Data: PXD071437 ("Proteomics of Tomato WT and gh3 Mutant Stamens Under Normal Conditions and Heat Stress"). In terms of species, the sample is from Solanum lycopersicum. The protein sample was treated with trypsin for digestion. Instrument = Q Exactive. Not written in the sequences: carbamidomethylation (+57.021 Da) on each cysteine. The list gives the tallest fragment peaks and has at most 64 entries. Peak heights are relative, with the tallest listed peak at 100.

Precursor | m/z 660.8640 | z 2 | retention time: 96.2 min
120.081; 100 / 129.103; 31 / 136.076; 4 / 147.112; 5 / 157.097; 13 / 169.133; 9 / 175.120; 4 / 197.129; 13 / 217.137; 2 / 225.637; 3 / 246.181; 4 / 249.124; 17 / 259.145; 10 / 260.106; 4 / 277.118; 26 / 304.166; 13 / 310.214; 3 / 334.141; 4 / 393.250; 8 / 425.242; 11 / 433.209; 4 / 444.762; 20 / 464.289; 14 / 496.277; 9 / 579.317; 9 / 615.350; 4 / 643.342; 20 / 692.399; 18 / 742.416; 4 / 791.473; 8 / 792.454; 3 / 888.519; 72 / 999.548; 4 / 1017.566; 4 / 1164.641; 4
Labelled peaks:
147.112	y1 +K
246.181	y2 +V
393.250	y3 +F
464.289	y4 +A
579.317	y5 +D
692.399	y6 +L
791.473	y7 +V
888.519	y8 +P
444.762	y8²⁺
1017.566	y9 +E
1164.641	y10 +F
157.097	b2 +GV
304.166	b3 +F
433.209	b4 +E
742.416	b7 +PVL
999.548	y9-H2O
129.103	a2
169.133	internal PV-CO
197.129	internal PV
249.124	internal FE-CO
277.118	internal FE
310.214	internal PVL
334.141	internal DAF
425.242	internal PVLD
496.277	internal PVLDA
643.342	internal PVLDAF
120.081	imm. F
Putative peptide: GVFEPVLDAFVK (prob. 0.99)
PTMs: none
Elemental formula: C64H97N13O17
Precursor error: +0.7 ppm
Intensity explained: 93%
Bond coverage: 10 of 11
Protein's organism: Solanum lycopersicum
Observed mass: 1319.713 Da
Residues whose order the peaks leave open: G1-V2